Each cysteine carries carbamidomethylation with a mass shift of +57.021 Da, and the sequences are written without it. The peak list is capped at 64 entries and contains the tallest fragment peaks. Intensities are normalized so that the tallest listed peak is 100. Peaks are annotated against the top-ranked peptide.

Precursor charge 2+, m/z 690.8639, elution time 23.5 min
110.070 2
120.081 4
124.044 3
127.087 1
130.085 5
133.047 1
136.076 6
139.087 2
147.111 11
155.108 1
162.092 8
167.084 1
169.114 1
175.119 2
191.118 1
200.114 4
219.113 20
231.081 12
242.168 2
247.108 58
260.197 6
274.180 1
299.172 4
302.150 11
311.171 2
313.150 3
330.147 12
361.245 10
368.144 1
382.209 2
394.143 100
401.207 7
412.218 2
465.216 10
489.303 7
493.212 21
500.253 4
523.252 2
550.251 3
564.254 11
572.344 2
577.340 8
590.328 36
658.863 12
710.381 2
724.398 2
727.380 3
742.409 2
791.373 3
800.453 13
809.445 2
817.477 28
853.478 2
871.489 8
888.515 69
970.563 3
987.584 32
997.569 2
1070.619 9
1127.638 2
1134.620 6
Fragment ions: 147.111 = y1 +K | 260.197 = y2 +L | 361.245 = y3 +T | 489.303 = y4 +Q | 817.477 = y7 +QVT | 888.515 = y8 +A | 987.584 = y9 +V | 1134.620 = y10 +M[Oxidation] | 247.108 = b2 +[Delta:H(2)C(2)]-YG | 394.143 = b3 +M[Oxidation] | 493.212 = b4 +V | 564.254 = b5 +A | 791.373 = b7 +QV | 130.085 = y1-NH3 | 572.344 = y5-H2O | 800.453 = y7-NH3 | 871.489 = y8-NH3 | 970.563 = y9-NH3 | 1070.619 = y10-CH4SO | 1127.638 = y11-CH4SO | 330.147 = b3-CH4SO | 500.253 = b5-CH4SO | 727.380 = b7-CH4SO | 162.092 = a1 | 219.113 = a2 | 465.216 = a4 | 658.863 = p-CH4SO++ | 299.172 = int VAQ | 136.076 = imm(Y)
Proposed sequence: [Delta:H(2)C(2)]-YGM[Oxidation]VAQVTQTLK (0.90)
Modified residues: an acetaldehyde adduct on the N-terminus and oxidation on M3
Monoisotopic mass: 1379.7119 Da
Precursor mass error: +1.0 ppm
Explained intensity: 79%
Bonds covered: 9 of 11
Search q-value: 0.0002
Measured neutral mass: 1379.713 Da
Order not fixed by the main ion series: Y1-G2, Q6-V7

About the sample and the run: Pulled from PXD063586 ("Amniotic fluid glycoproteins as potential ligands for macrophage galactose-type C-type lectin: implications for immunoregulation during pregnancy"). Species: Homo sapiens. Sample details: material: amniotic fluid. The digesting enzyme was trypsin. Recorded on Orbitrap Exploris 480.